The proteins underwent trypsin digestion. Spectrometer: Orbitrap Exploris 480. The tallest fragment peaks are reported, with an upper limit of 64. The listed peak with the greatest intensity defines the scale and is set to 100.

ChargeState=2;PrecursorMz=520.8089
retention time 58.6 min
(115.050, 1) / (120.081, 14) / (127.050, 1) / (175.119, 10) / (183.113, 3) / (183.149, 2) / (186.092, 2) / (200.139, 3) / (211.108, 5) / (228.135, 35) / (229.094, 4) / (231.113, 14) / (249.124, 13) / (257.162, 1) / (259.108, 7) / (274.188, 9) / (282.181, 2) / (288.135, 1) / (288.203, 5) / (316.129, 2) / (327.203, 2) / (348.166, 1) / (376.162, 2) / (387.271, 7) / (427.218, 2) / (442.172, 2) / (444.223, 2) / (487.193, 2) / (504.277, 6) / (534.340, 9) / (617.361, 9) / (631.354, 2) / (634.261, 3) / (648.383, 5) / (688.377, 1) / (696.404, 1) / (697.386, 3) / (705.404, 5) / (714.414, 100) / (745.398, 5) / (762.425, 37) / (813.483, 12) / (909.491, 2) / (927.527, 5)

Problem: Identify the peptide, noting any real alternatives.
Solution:
* LNVPLSEIR 99%

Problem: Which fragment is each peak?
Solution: 175.119 -> y1, 200.139 -> a2, 211.108 -> b2-NH3, 228.135 -> b2, 288.203 -> y2, 327.203 -> b3, 427.218 -> int(PLSE), 504.277 -> y4, 617.361 -> y5, 696.404 -> y6-H2O, 697.386 -> y6-NH3, 714.414 -> y6, 813.483 -> y7, 927.527 -> y8

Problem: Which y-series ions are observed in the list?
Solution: y1, y2, y4, y5, y6, y7 and y8.

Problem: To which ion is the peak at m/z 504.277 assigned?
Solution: m/z 504.277, ion y4, the last 4 residues (SEIR), charge 1+.